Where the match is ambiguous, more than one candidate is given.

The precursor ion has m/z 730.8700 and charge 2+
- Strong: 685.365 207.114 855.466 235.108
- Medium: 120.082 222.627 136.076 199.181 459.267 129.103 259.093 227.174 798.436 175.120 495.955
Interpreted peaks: 175.120 y1 | 459.267 y4 | 685.365 y6 | 798.436 y7 | 855.466 y8 | 235.108 b2 | 207.114 a2 | 259.093 internal EE | 120.082 F immonium
Hits:
1. SFEELGLPEAVNR 0.99
Mods: none | Calculated monoisotopic mass: 1459.7307 Da | Error: -3.6 ppm | Intensity explained: 80% | Backbone bonds with an ion: 6 of 12 | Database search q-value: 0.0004 | From protein: RNA helicase (SMACR_03227, A0A8S8ZZ79) | Specificity: one end was not made by the enzyme

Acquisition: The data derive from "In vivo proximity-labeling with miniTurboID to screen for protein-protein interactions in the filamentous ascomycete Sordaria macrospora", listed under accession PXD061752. Species sampled: Sordaria macrospora. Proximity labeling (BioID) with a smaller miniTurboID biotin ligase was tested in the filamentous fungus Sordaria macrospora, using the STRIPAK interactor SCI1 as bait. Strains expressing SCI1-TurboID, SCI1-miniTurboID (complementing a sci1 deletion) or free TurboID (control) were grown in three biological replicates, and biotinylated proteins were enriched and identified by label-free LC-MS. Mycelium grown 3 days in BMM, biotin pulse; lysis, Strep-Tactin affinity capture of biotinylated proteins, SDS-PAGE, in-gel trypsin digestion, C18 StageTips; nanoLC C18 on Q Exactive HF, data-dependent top10 HCD; MaxQuant LFQ. Experimental condition: material: mycelium, biotin affinity-enriched proteins; medium: Biomalt maize medium. enzyme=trypsin. The peptides were measured on Q Exactive HF. Charge deconvolution was applied to those fragments whose charge was readable.